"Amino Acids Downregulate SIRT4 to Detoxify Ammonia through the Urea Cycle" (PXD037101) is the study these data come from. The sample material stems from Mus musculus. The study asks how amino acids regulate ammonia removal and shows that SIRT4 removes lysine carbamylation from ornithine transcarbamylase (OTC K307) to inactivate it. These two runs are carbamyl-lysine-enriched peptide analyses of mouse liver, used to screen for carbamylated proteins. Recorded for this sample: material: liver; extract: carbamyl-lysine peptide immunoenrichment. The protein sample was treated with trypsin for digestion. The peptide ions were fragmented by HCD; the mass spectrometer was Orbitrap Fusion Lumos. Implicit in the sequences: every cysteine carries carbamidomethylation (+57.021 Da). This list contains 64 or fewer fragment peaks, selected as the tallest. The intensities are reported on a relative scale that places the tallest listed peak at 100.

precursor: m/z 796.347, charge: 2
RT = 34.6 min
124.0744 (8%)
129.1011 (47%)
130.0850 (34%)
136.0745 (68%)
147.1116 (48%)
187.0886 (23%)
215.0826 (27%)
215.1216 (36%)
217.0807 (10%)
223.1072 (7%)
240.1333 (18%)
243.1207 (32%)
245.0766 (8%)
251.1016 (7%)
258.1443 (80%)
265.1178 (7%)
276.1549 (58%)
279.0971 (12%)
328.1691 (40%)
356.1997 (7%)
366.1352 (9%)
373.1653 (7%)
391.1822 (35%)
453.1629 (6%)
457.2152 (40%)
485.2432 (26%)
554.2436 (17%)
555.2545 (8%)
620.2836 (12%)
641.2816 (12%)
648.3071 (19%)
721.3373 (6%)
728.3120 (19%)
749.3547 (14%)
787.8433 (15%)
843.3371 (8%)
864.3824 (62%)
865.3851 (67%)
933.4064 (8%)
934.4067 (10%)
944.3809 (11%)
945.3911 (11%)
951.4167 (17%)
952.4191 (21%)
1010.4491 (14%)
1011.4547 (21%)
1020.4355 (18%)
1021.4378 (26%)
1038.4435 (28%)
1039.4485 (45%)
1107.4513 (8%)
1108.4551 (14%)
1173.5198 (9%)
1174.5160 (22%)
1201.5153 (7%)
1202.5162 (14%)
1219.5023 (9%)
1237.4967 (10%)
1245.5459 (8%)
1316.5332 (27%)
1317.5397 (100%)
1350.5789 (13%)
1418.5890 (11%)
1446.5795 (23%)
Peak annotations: 147.11 -> y1 +K, 276.15 -> y2 +E, 391.18 -> y3 +D, 554.24 -> y4 +Y, 641.28 -> y5 +S, 728.31 -> y6 +S, 843.34 -> y7 +D, 944.38 -> y8 +T, 1107.45 -> y9 +Y, 485.24 -> b4, 648.31 -> b5 +Y, 749.35 -> b6 +T, 864.38 -> b7 +D, 951.42 -> b8 +S, 1038.44 -> b9 +S, 1201.52 -> b10 +Y, 1316.53 -> b11 +D, 129.10 -> y1-H2O, 130.09 -> y1-NH3, 258.14 -> y2-H2O, 243.12 -> b2-H2O, 356.20 -> b3-H2O, 933.41 -> b8-H2O, 1020.44 -> b9-H2O, 1010.45 -> a9, 1173.52 -> a10, 787.84 -> precursor-NH3^2, 217.08 -> int. TD, 223.11 -> int. SY-CO, 245.08 -> int. DE, 251.10 -> int. SY, 265.12 -> int. YT, 279.10 -> int. YD, 453.16 -> int. DSSY, 136.07 -> imm Y, 865.39 -> b7+i, 945.39 -> y8+i
Candidate sequences: {"M[+15.9949]LLE[-18.0106]YTDSSYDEK": 0.30}
Neutral mass: 1590.679 Da